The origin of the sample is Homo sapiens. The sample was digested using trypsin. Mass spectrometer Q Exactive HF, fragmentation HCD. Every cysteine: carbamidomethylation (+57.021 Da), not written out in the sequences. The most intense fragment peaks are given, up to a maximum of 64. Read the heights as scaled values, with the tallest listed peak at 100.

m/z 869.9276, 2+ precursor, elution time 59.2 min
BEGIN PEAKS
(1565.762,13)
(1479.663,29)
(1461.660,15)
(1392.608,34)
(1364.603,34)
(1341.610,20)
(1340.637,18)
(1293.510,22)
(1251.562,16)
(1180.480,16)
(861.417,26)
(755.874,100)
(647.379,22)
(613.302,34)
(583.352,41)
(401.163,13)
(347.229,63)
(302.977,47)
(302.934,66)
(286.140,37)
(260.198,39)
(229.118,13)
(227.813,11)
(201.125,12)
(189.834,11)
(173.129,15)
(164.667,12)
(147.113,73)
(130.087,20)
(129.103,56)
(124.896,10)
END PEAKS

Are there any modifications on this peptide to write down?
Negative.

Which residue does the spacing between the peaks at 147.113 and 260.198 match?
A gap of 113.085 fits leucine or isoleucine (L/I), residue mass 113.084.

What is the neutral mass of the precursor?
1737.841 Da; that is (m/z − 1.00728) times 2.

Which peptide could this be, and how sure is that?
IDGLDFCRDSNVSLK
Reliability: 99%

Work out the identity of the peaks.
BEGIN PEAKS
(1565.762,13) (?)
(1479.663,29) (b13)
(1461.660,15) (b13-H2O)
(1392.608,34) (b12)
(1364.603,34) (?)
(1341.610,20) (?)
(1340.637,18) (y11)
(1293.510,22) (?)
(1251.562,16) (?)
(1180.480,16) (?)
(861.417,26) (p-NH3²⁺)
(755.874,100) (y13²⁺)
(647.379,22) (y6)
(613.302,34) (y10²⁺)
(583.352,41) (?)
(401.163,13) (?)
(347.229,63) (y3)
(302.977,47) (?)
(302.934,66) (?)
(286.140,37) (b3)
(260.198,39) (y2)
(229.118,13) (b2)
(227.813,11) (?)
(201.125,12) (a2)
(189.834,11) (?)
(173.129,15) (?)
(164.667,12) (?)
(147.113,73) (y1)
(130.087,20) (y1-NH3)
(129.103,56) (y1-H2O)
(124.896,10) (?)
END PEAKS